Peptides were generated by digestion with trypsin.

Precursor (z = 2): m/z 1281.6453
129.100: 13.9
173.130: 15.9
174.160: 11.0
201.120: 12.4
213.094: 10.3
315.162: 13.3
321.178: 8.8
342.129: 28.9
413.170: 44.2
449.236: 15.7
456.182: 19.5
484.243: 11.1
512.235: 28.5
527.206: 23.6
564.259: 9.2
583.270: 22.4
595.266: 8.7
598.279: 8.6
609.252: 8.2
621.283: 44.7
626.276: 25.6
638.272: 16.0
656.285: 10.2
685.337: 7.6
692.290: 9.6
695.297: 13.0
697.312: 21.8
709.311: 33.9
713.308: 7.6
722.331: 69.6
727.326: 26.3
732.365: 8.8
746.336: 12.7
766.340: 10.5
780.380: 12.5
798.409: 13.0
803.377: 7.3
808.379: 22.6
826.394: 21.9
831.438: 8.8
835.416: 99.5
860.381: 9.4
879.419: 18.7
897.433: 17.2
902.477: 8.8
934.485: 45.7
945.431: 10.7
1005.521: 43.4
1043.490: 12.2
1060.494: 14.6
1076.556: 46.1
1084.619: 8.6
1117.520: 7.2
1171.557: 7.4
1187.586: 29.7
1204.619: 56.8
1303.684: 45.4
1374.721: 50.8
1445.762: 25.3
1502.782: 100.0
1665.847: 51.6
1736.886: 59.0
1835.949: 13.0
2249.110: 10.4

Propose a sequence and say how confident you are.
SINPDEAVAYGAAVQAAVLTGDQSSK
Estimated confidence: probable

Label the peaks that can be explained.
173.130 is a2+; 315.162 is b3+; 321.178 is y3+; 342.129 is internal-PDE; 413.170 is internal-PDEA; 449.236 is y4+; 512.235 is internal-PDEAV; 564.259 is y5+; 583.270 is internal-PDEAVA; 621.283 is y6+; 638.272 is b6-H2O+; 656.285 is b6+; 709.311 is b7-H2O+; 722.331 is y7+; 727.326 is b7+; 808.379 is b8-H2O+; 826.394 is b8+; 835.416 is y8+; 879.419 is b9-H2O+; 897.433 is b9+; 934.485 is y9+; 1005.521 is y10+; 1060.494 is b10+; 1076.556 is y11+; 1117.520 is b11+; 1187.586 is y12-NH3+; 1204.619 is y12+; 1303.684 is y13+; 1374.721 is y14+; 1445.762 is y15+; 1502.782 is y16+; 1665.847 is y17+; 1736.886 is y18+; 1835.949 is y19+

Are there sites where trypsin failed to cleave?
No missed sites.

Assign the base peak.
It is y16+ at m/z 1502.782: the last 16 residues (GAAVQAAVLTGDQSSK), charge 1+.